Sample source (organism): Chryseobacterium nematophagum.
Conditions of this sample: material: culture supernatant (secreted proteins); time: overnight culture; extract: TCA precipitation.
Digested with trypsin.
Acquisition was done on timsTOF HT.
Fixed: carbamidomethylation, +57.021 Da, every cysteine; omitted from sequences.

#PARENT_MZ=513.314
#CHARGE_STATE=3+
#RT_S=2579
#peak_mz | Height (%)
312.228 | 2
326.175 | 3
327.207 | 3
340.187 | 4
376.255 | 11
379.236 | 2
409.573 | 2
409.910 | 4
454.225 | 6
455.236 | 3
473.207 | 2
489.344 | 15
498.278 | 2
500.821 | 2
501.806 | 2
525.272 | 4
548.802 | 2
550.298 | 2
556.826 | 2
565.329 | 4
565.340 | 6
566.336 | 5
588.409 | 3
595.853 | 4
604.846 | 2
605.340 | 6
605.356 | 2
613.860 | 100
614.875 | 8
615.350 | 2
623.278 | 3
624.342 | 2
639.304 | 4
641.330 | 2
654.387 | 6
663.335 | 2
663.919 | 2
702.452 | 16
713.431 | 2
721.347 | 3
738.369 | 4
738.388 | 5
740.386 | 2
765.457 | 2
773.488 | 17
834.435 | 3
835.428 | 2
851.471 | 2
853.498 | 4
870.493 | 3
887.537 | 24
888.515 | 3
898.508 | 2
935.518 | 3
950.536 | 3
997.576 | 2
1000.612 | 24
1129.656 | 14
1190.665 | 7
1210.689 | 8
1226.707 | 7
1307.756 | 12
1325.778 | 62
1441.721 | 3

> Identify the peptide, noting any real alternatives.
LVVPEINANVLTKK (firm)

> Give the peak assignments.
376.255 = y(3), 489.344 = y(4), 588.409 = y(5), 702.452 = y(6), 773.488 = y(7), 887.537 = y(8), 1000.612 = y(9), 1129.656 = y(10), 565.329 = y(10)++, 1226.707 = y(11), 613.860 = y(11)++, 409.573 = y(11)+++, 1325.778 = y(12), 312.228 = b(3), 765.457 = b(7), 950.536 = b(9), 870.493 = y(8)-NH3, 556.826 = y(10)-NH3++, 604.846 = y(11)-H2O++, 605.340 = y(11)-NH3++, 1307.756 = y(12)-H2O, 654.387 = y(12)-H2O++, 340.187 = internal PEI